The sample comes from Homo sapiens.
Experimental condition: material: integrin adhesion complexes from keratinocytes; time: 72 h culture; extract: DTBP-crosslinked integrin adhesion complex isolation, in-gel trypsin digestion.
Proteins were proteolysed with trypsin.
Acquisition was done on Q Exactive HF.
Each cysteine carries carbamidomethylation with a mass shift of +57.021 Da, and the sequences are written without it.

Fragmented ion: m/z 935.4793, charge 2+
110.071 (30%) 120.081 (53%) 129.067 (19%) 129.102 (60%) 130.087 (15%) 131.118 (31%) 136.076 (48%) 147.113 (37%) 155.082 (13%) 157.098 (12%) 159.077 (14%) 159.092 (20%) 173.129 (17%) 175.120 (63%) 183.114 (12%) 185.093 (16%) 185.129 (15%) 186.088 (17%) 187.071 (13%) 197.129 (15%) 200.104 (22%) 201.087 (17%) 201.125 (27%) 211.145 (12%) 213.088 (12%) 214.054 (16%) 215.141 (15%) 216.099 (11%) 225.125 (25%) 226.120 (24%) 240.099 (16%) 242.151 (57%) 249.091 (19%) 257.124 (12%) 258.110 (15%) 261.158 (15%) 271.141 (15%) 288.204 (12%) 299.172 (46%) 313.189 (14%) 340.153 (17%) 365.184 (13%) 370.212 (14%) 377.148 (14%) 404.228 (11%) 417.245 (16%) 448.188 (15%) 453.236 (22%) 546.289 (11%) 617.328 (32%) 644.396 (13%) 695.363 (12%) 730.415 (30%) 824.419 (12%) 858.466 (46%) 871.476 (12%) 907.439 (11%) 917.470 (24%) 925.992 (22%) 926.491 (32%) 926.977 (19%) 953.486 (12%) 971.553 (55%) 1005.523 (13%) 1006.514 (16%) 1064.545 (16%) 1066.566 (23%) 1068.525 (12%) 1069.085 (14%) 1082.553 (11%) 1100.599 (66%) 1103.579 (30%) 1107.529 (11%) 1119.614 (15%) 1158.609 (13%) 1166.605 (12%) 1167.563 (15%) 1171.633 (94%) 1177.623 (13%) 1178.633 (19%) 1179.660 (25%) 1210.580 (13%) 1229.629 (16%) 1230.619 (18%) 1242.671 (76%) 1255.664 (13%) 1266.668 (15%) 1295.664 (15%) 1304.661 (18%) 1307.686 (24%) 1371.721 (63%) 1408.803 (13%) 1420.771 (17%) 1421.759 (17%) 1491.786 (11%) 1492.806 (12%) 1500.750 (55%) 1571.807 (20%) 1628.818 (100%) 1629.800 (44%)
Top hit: LQGAEEAAELQLAELER
Assignment confidence: almost certain, 99%
Modifications: none | Matched intensity: 41% | Bonds covered: 14 of 16 | Protein: Pericentrin (PCNT, O95613)
Fragment ions: 175.120 is y1, 417.245 is y3, 546.289 is y4, 617.328 is y5, 730.415 is y6, 858.466 is y7, 971.553 is y8, 1100.599 is y9, 1171.633 is y10, 1242.671 is y11, 1371.721 is y12, 1500.750 is y13, 1571.807 is y14, 1628.818 is y15, 242.151 is b2, 299.172 is b3, 370.212 is b4, 225.125 is b2-NH3, 926.491 is prec-H2O²⁺, 926.977 is prec-NH3²⁺, 240.099 is internal GAE-H2O, 257.124 is internal QGA, 258.110 is internal GAE, 313.189 is internal QLA